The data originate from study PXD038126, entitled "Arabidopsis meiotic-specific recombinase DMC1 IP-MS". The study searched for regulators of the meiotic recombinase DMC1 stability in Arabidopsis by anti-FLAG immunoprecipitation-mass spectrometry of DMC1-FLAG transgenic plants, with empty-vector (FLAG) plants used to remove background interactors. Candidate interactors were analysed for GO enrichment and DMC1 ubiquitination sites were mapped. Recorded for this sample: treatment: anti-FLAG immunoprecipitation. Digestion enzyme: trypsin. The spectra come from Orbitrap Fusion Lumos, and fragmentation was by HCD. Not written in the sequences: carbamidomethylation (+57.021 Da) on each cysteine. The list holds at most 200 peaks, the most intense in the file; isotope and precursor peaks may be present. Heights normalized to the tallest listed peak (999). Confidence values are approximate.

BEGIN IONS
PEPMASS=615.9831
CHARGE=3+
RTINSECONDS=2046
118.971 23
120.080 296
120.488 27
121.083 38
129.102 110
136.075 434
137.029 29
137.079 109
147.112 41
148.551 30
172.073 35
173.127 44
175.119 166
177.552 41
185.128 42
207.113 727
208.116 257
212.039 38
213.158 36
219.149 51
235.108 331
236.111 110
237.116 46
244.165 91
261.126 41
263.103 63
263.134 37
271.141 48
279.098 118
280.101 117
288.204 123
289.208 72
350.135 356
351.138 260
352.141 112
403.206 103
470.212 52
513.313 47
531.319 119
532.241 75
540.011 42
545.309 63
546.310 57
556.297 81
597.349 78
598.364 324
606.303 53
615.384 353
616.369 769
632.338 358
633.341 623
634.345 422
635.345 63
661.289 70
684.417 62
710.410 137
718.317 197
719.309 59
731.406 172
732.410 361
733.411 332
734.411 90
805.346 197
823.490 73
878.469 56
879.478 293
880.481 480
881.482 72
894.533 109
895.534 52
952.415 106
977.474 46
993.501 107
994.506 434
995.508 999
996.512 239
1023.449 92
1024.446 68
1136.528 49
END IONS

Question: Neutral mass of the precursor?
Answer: Taking the proton mass 1.00728 off the m/z and then multiplying by 3 gives 1844.927 Da.

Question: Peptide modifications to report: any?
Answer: None to report.

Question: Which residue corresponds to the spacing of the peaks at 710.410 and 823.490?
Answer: A gap of 113.080 fits leucine or isoleucine (L/I), residue mass 113.084.

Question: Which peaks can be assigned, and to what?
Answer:
175.119 y1+
403.206 y4+
532.241 y5+
661.289 y6+
718.317 y7+
805.346 y8+
952.415 y9+
1023.449 y10+
1136.528 y11+
710.410 b6+
823.490 b7+
894.533 b8+
556.297 b10-NH3++
120.080 F immonium
121.083 F immonium M+1
895.534 b8+ M+1
1024.446 y10+ M+1

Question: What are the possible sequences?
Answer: LKEEPIIAFSGEEGNGR, 0.99

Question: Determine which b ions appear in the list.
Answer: b6, b7 and b8.

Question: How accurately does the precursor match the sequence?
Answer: The calculated m/z is 615.9829, so the error is +0.3 ppm.

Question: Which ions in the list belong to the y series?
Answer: y1, y4, y5, y6, y7, y8, y9, y10 and y11.